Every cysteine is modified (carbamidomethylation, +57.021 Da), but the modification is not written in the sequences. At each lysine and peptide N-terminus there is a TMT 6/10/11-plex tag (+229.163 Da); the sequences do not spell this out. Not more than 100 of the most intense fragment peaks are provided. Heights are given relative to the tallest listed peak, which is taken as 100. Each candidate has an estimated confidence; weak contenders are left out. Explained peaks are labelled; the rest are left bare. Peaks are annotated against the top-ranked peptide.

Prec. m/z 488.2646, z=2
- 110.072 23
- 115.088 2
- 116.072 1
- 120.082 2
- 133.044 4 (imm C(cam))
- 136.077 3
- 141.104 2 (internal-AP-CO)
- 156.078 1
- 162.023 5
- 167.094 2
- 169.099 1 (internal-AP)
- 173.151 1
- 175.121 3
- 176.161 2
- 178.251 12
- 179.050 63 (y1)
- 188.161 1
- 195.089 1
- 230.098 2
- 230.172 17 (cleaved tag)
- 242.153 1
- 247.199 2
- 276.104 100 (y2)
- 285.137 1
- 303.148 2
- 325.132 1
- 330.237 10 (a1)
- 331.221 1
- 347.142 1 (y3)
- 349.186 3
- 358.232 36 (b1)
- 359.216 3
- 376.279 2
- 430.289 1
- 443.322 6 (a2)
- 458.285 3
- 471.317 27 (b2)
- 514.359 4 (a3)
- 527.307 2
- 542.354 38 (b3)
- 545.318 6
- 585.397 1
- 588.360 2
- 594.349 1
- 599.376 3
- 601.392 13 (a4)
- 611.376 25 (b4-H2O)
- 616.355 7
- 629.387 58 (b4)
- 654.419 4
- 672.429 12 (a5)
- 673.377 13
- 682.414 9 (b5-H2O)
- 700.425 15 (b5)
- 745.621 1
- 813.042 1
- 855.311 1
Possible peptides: {"QLASAPC": "98%"}
Precursor mass error: +9.1 ppm | Matched intensity: 78% | Cleavages seen: 6 of 6 | Source protein: Oxidoreductase FAD/NAD(P)-binding domain protein (Dhaf_3502, B8FQ59) | Position in protein: 9-15 | Organism: Desulfitobacterium hafniense | Precursor neutral mass: 974.515 Da | Order taken from the database: none

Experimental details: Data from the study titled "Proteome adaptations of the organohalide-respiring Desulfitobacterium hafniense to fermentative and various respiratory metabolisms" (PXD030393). Organism(s): Desulfitobacterium hafniense DCB-2. Recorded for this sample: strain: DCB-2; material: cells; extract: OFF-Gel peptide fraction; fraction: 03. Proteolytic enzyme: trypsin. Measured on Orbitrap Fusion Lumos (HCD).